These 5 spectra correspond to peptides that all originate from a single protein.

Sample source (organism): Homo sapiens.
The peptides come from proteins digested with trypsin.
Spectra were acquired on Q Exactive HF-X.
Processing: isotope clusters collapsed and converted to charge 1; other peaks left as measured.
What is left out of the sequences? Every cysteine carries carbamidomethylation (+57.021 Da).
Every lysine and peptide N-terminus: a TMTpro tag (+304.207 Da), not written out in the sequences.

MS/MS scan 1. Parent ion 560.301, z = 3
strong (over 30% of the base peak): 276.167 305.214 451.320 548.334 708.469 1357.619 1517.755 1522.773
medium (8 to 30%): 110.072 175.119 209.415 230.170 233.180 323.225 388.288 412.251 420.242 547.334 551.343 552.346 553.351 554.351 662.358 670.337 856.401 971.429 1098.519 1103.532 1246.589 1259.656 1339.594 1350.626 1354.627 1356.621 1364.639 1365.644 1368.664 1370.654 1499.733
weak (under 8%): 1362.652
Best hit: DYSADDTRK (almost certain, 99%)
Marked peaks: y_1 +K at 451.320, y_3 +TR at 708.469, y_4(2+) +D at 412.251, y_8 at 1259.656, b_1 +D at 420.242, b_3 +YS at 670.337, b_5 +AD at 856.401, b_6 +D at 971.429, intact tag at 305.214

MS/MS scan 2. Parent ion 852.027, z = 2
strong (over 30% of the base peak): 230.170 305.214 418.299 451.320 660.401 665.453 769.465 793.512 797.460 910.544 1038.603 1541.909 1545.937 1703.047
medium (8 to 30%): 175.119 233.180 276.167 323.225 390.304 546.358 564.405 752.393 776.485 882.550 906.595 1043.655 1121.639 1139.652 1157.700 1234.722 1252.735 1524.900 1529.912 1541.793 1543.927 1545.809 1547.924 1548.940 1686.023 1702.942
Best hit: IQNHIQTLK (almost certain, 99%)
Marked peaks: y_1 +K at 451.320, y_2 +L at 564.405, y_3 +T at 665.453, y_4 +Q at 793.512, y_5 +I at 906.595, y_6 +H at 1043.655, y_7 +N at 1157.700, b_1 +I at 418.299, b_2 +Q at 546.358, b_3 +N at 660.401, b_4 +H at 797.460, b_5 +I at 910.544, b_6 +Q at 1038.603, b_7 +T at 1139.652, b_8 +L at 1252.735, y_4-NH3 at 776.485, b_7-H2O at 1121.639, b_8-H2O at 1234.722, a_1 at 390.304, a_4 at 769.465, a_5 at 882.550, precursor at 1703.047, intact tag at 305.214

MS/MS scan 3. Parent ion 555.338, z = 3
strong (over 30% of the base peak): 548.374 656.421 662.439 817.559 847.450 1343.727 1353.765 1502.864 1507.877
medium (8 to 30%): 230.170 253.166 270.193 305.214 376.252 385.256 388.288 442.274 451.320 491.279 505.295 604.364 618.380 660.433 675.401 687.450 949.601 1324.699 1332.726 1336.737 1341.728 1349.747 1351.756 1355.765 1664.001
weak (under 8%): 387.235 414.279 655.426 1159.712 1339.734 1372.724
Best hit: AELNDIRPK (almost certain, 99%)
Marked peaks: y_1 +K at 451.320, y_2 +P at 548.374, y_4 +IR at 817.559, y_7 +LND at 1159.712, b_1 +A at 376.252, b_2 +E at 505.295, b_3 +L at 618.380, b_5 +ND at 847.450, y_3-NH3 at 687.450, precursor at 1664.001, intact tag at 305.214

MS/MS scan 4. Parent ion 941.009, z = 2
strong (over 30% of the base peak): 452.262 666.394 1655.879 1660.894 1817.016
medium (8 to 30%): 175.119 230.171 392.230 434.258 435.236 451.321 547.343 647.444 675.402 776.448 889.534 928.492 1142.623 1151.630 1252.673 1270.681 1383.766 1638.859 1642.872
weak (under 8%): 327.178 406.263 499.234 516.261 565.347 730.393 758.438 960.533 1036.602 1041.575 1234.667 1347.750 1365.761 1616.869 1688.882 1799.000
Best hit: ELQTIFDTLPPM[+15.9949]R (almost certain, 99%)
Marked peaks: y_1 +R at 175.119, y_4 +PPM[+15.9949] at 516.261, y_6 +TL at 730.393, b_1 +E at 434.258, b_2 +L at 547.343, b_3 +Q at 675.402, b_4 +T at 776.448, b_5 +I at 889.534, b_6 +F at 1036.602, b_7 +D at 1151.630, b_8 +T at 1252.673, b_9 +L at 1365.761, y_4-CH4SO at 452.262, y_4-NH3 at 499.234, y_5-CH4SO at 565.347, y_6-CH4SO at 666.394, y_8-CH4SO at 928.492, y_9-CH4SO at 1041.575, y_10-CH4SO at 1142.623, y_11-CH4SO at 1270.681, y_12-CH4SO at 1383.766, b_4-H2O at 758.438, b_8-H2O at 1234.667, b_9-H2O at 1347.750, b_12-H2O at 1688.882, a_1 at 406.263

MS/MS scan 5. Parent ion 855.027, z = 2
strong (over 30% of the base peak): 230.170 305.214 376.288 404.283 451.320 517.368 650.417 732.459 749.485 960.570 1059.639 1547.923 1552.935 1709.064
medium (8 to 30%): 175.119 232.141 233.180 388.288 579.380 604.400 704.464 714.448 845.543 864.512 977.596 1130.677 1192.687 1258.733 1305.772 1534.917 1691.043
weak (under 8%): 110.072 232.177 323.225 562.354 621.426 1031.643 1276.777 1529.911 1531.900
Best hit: VLSQIDVAQK (almost certain, 99%)
Marked peaks: y_1 +K at 451.320, y_2 +Q at 579.380, y_3 +A at 650.417, y_4 +V at 749.485, y_5 +D at 864.512, y_6 +I at 977.596, y_8 +SQ at 1192.687, y_9 +L at 1305.772, b_1 +V at 404.283, b_2 +L at 517.368, b_3 +S at 604.400, b_4 +Q at 732.459, b_5 +I at 845.543, b_6 +D at 960.570, b_7 +V at 1059.639, b_8 +A at 1130.677, b_9 +Q at 1258.733, y_2-NH3 at 562.354, b_4-H2O at 714.448, a_1 at 376.288, a_4 at 704.464, a_7 at 1031.643, intact tag at 305.214

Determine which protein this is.
Dystrophin (DMD, P11532).